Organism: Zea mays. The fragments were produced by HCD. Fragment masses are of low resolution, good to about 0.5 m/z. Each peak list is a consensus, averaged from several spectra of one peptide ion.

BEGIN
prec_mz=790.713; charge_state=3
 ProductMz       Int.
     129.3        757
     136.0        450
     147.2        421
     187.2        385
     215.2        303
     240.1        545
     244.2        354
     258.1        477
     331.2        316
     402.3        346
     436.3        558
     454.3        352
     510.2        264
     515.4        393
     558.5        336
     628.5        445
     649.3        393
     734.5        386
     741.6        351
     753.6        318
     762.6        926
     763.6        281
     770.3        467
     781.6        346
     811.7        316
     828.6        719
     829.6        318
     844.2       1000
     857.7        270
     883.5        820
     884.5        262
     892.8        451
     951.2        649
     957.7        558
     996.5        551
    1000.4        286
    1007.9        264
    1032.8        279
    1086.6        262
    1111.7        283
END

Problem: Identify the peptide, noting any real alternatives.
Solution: DNDHC[Carbamidomethyl]QLISSNEESLILTGPK [0.99]

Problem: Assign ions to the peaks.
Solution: 147.2 is y1, 244.2 is y2, 402.3 is y4, 515.4 is y5, 628.5 is y6, 741.6 is y7, 770.3 is b6, 828.6 is y8, 829.6 is y8 isotope, 883.5 is b7, 884.5 is b7 isotope, 957.7 is y9, 996.5 is b8, 1086.6 is y10

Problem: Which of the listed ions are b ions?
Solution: b6, b7 and b8.